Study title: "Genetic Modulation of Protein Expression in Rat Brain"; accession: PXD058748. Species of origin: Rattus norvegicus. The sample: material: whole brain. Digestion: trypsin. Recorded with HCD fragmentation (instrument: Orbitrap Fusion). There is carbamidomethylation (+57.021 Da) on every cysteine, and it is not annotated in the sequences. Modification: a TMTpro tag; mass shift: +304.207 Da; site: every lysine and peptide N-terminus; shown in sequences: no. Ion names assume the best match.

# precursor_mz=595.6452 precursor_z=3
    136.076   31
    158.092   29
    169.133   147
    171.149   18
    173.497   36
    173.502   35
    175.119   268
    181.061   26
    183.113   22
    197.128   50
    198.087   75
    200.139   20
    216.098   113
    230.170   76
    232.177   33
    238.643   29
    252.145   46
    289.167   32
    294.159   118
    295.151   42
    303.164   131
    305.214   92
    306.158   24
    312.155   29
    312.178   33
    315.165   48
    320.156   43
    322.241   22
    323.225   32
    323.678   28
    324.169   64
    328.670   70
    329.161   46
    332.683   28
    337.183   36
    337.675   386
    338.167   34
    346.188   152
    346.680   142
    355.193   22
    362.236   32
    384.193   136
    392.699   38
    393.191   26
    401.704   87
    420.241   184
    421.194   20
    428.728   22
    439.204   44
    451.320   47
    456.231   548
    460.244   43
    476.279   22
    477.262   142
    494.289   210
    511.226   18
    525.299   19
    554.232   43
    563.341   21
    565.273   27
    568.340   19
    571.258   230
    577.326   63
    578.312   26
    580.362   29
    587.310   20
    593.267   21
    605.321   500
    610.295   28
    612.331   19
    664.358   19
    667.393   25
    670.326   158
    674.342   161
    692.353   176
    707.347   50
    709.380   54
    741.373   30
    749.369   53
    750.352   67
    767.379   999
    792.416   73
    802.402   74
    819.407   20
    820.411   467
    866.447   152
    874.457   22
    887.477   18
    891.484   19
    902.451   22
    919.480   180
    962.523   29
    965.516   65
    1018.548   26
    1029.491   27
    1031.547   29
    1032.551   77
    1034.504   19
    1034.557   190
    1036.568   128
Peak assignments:
  175.119 y1
  312.178 y2
  456.231 y4
  571.258 y5
  670.326 y6
  767.379 y7
  384.193 y7++
  866.447 y8
  965.516 y9
  420.241 b1
  477.262 b2
  605.321 b3
  692.353 b4
  820.411 b5
  919.480 b6
  1018.548 b7
  158.092 y1-NH3
  295.151 y2-NH3
  439.204 y4-NH3
  554.232 y5-NH3
  749.369 y7-H2O
  750.352 y7-NH3
  587.310 b3-H2O
  674.342 b4-H2O
  802.402 b5-H2O
  902.451 b6-NH3
  577.326 a3
  664.358 a4
  792.416 a5
  891.484 a6
  169.133 internal-VP-CO
  197.128 internal-VP
  198.087 internal-QS-H2O
  216.098 internal-QS
  312.155 internal-PVD
  315.165 internal-SQV
  593.267 internal-PVDGSH
  305.214 whole tag
Plausible peptides:
* DGQSQVVPVDGSHR (0.99)
Error: +0.0 ppm; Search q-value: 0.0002; Neutral mass: 1783.914 Da